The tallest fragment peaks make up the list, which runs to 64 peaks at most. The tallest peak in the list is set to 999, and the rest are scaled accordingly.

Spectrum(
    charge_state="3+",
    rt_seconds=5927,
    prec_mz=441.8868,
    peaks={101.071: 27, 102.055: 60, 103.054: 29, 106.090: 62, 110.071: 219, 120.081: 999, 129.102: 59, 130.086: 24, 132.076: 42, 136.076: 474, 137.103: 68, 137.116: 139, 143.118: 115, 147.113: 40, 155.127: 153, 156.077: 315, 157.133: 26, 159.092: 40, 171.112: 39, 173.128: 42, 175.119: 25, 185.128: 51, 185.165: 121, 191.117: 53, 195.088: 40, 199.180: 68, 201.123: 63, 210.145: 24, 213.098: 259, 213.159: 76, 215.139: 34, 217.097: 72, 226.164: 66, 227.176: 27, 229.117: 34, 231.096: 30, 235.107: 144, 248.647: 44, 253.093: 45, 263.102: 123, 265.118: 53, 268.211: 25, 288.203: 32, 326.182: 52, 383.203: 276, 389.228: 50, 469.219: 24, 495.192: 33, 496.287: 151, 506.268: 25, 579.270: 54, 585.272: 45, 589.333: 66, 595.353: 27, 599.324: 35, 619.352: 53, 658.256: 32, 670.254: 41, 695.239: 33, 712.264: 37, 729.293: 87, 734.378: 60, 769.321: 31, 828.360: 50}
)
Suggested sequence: NQDHYAVLGLGH (very strong, 99%)
PTMs: none
Calculated mass: 1322.6367 Da
Matched intensity: 37%
Bond coverage: 8 of 11
Source protein: DnaJ homolog subfamily C member 2 (DNAJC2, Q99543)
Observed mass: 1322.639 Da
Order taken from the database: N1-H4
Labelled peaks: Imm-Y at 136.076, y1 at 156.077, y4 at 383.203, y2 at 213.098, Imm-H at 110.071, y5 at 496.287, b6 at 729.293, y3 at 326.182, b7 at 828.360, y5++ at 248.647, y2-H2O at 195.088, b6-NH3 at 712.264, b4 at 495.192, b5 at 658.256, Imm-Q at 101.071, y6 at 595.353

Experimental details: organism=Homo sapiens. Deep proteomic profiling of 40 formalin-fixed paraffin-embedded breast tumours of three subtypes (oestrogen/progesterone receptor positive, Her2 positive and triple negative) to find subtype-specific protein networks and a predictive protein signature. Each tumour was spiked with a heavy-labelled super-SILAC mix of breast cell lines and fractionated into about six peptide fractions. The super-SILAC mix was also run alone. Recorded for this sample: material: breast tumour tissue (FFPE) spiked with super-SILAC mix. Fragmented using HCD.